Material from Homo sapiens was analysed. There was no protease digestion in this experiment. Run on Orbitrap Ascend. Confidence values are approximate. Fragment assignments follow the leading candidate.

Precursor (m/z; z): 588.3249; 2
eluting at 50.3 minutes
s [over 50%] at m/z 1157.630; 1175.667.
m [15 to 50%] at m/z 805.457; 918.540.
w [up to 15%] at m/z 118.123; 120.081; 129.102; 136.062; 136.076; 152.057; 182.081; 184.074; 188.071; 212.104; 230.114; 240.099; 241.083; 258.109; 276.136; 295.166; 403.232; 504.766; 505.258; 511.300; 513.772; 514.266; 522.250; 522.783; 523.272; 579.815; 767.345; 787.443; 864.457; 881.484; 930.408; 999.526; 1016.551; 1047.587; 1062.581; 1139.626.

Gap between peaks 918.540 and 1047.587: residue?
The gap comes to 129.047. The residue that fits is glutamate (E), residue mass 129.043.

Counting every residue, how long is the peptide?
Number of residues: 9.

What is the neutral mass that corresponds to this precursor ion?
Multiplying (m/z − 1.00728) by 2 gives a neutral mass of 1174.635 Da.

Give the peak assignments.
136.076 = imm(Y); 230.114 = a2; 240.099 = b2-H2O; 241.083 = b2-NH3; 258.109 = b2; 295.166 = y2; 403.232 = y6^2; 511.300 = internal PREK; 513.772 = b8-H2O^2; 514.266 = b8-NH3^2; 522.783 = b8^2; 579.815 = precursor-NH3^2; 787.443 = y6-H2O; 805.457 = y6; 864.457 = b7-NH3; 881.484 = b7; 918.540 = y7; 1047.587 = y8

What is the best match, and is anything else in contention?
QELPREKYL
ID confidence: 99%

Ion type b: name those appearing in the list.
b2, b7 and b8.

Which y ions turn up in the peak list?
y2, y6, y7 and y8.

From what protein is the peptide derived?
Immunoglobulin alpha-2 heavy chain (P0DOX2), residues 371 to 379; the same sequence is also encoded elsewhere (other genes: 2).

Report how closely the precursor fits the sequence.
Theoretical m/z 588.3246; mass error +0.5 ppm.